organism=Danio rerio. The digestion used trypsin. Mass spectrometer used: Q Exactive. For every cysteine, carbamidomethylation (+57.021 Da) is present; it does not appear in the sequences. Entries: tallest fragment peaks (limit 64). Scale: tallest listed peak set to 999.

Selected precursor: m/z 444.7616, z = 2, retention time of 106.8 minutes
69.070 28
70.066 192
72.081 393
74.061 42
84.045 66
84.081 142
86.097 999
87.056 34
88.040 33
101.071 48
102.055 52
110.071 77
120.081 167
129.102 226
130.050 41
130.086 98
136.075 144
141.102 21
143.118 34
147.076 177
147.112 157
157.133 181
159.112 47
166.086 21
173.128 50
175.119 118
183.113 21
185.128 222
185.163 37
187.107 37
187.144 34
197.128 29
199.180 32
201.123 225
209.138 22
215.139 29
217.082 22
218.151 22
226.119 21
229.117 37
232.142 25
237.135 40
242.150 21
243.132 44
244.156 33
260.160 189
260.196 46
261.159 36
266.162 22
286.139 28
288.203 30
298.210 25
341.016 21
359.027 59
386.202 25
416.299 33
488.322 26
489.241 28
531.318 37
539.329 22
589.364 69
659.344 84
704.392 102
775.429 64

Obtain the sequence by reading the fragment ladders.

The 2+ precursor ion, m/z 444.7616, has neutral mass 887.509 Da.

y ions, from the C-terminus, starting at water plus a proton (19.018):
y1 175.119: +156.101 = R
y2 288.203: +113.084 = L/I
y4 488.322: +200.119 = tentatively L/I + S, or T + V, order unknown
y5 589.364: +101.042 = T
y6 704.392: +115.028 = D
y7 775.429: +71.037 = A
Last y -> MH+ (whole peptide): 113.09 = L/I

Result: LADT[200.119 Da]LR, incomplete where a mass is shown. Mass does not tell L from I, so L stands for either.

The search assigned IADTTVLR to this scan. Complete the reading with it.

TV accounts for the 200.119 gap (calc. 200.116).
The whole peptide comes to 887.508 Da, against 887.509 measured.

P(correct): 99%
Fragment matches:
immonium V	72.081
immonium T	74.061
immonium L/I	86.097
immonium D	88.040
a2	157.133
internal TV-CO	173.128
y1	175.119
internal TV-H2O	183.113
b2	185.128
internal TV	201.123
internal DT	217.082
y2	288.203
y4	488.322
y5	589.364
y6	704.392
y7	775.429